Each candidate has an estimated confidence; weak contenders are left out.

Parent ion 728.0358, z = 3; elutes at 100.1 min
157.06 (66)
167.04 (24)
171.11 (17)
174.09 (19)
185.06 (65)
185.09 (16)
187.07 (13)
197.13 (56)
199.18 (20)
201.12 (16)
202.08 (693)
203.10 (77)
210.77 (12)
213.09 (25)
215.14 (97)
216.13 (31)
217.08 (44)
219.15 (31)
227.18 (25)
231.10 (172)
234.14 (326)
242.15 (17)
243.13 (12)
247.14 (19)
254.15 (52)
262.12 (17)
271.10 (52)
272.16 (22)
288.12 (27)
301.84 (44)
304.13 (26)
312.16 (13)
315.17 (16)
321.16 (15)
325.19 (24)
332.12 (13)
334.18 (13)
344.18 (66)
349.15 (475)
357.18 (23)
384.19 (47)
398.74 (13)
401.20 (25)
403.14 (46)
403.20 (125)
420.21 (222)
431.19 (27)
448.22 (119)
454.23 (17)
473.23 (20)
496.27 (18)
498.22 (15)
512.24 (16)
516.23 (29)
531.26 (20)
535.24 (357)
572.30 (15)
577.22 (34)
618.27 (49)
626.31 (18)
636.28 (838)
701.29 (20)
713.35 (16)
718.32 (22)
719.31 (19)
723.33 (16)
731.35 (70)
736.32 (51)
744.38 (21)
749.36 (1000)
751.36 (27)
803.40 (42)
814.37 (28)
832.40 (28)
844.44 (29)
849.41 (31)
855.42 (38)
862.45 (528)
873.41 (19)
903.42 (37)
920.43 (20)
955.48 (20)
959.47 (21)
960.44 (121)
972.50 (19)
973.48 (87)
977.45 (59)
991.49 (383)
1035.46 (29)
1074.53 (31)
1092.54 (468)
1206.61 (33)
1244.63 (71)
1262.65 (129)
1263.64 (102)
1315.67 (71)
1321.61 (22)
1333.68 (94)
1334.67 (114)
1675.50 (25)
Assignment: SNFVSNSLAGLTEILTDADSK
Probability correct: 0.99
Mods: none | Formula: C93H152N24O36 | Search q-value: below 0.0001 | Precursor neutral mass: 2181.086 Da
Marked peaks: 234.14 y(2) | 420.21 y(4) | 535.24 y(5) | 636.28 y(6) | 749.36 y(7) | 862.45 y(8) | 991.49 y(9) | 1092.54 y(10) | 1262.65 y(12) | 1333.68 y(13) | 202.08 b(2) | 349.15 b(3) | 448.22 b(4) | 736.32 b(7) | 849.41 b(8) | 216.13 y(2)-H2O | 618.27 y(6)-H2O | 731.35 y(7)-H2O | 844.44 y(8)-H2O | 973.48 y(9)-H2O | 1074.53 y(10)-H2O | 1244.63 y(12)-H2O | 1315.67 y(13)-H2O | 185.06 b(2)-NH3 | 332.12 b(3)-NH3 | 431.19 b(4)-NH3 | 718.32 b(7)-H2O | 719.31 b(7)-NH3 | 903.42 b(9)-NH3 | 959.47 b(10)-H2O | 960.44 b(10)-NH3 | 174.09 a(2) | 321.16 a(3) | 171.11 internal-GL | 187.07 internal-DA | 197.13 internal-LT-H2O | 199.18 internal-IL-CO | 201.12 internal-SL | 203.10 internal-TE-CO | 213.09 internal-TE-H2O | 215.14 internal-LT | 217.08 internal-TD | 219.15 internal-FV-CO | 227.18 internal-IL | 231.10 internal-TE | 242.15 internal-LAG | 243.13 internal-EI | 247.14 internal-FV | 254.15 internal-SLA-H2O | 262.12 internal-NF | 272.16 internal-SLA | 288.12 internal-TDA | 334.18 internal-FVS | 344.18 internal-LTE | 401.20 internal-GLTE | 403.14 internal-TDAD

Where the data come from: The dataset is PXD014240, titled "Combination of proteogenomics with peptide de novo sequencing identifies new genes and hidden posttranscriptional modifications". Organism: Sordaria macrospora. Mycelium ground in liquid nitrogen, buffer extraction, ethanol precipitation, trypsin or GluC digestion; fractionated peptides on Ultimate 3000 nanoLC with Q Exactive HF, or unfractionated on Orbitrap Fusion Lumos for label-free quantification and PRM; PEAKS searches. Experimental condition: strain: R19027 (wild type); genotype: wild type; genome: PRJNA391581; material: mycelium; time: 7 days; medium: BMM liquid medium; method: trypsin digestion, pH 8. Proteolysis: trypsin.